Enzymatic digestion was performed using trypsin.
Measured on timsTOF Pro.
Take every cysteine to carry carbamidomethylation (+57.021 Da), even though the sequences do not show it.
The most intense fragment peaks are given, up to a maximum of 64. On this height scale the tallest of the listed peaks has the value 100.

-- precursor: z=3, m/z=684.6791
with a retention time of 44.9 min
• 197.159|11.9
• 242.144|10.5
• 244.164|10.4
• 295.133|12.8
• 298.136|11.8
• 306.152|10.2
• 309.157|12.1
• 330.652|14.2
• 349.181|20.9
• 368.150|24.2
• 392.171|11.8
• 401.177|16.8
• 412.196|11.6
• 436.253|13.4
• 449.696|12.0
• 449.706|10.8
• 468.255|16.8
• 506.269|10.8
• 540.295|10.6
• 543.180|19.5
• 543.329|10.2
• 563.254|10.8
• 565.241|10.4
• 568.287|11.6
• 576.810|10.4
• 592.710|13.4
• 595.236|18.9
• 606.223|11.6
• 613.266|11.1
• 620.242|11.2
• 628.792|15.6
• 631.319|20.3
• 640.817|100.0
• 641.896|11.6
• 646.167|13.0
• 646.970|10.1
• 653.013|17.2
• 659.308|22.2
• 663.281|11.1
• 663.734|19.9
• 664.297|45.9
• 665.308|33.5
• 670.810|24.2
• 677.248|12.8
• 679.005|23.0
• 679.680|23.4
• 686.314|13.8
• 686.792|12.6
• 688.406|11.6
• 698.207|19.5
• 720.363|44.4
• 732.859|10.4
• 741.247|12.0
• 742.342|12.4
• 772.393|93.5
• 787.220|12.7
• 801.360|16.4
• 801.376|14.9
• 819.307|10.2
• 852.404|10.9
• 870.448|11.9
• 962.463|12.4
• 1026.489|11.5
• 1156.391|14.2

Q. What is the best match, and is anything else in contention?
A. KGYFYIPPLATHTICDR [99%]

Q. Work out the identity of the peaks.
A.
640.817	y11²⁺
772.393	b6
664.297	y5
679.005	precursor-NH3³⁺
659.308	b5
349.181	b3
631.319	a5
401.177	y6²⁺
801.360	y6
962.463	y16²⁺
392.171	y6-H2O²⁺
852.404	b7-NH3
563.254	y4
540.295	b9²⁺

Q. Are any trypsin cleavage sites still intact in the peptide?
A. The peptide has 1, after K1.

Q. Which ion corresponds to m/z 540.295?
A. Assignment for m/z 540.295: b9²⁺, i.e. the first 9 residues (KGYFYIPPL), charge 2+.